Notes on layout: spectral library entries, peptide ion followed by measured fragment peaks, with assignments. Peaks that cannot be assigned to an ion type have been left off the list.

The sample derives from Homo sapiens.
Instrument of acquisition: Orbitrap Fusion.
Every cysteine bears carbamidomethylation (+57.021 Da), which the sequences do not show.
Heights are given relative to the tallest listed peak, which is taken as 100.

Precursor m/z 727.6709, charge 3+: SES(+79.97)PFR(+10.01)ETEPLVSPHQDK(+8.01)
<peaks>
120.080; 14 "imm(F)"
137.115; 8 "y1-H2O"
183.147; 49 "internal-PL-CO"
189.085; 29 "a2"
199.068; 10 "b2-H2O"
211.141; 41 "internal-PL"
217.081; 31 "b2"
235.117; 10 "internal-PH"
266.122; 14 "internal-HQ"
286.100; 19 "b3-H3PO4"
310.209; 11 "internal-PLV"
360.180; 14 "y6(2+)"
380.197; 15 "y3-H2O"
398.208; 21 "y3"
514.781; 31 "y9(2+)"
535.263; 51 "y4"
576.764; 22 "b10-H3PO4(2+)"
625.752; 12 "b10(2+)"
632.314; 100 "y5"
719.347; 79 "y6"
794.295; 14 "b6"
818.409; 96 "y7"
825.362; 17 "b7-H3PO4"
899.447; 30 "y15(2+)"
899.961; 15 "y15(2+)+i"
923.364; 24 "b7"
931.501; 18 "y8"
932.496; 19 "y8+i"
933.961; 15 "y16-H3PO4(2+)"
1028.537; 69 "y9"
1055.448; 56 "b9-H3PO4"
1135.409; 15 "b9-H2O"
1153.423; 34 "b9"
1363.551; 14 "b11"
</peaks>
Confidence: 0.98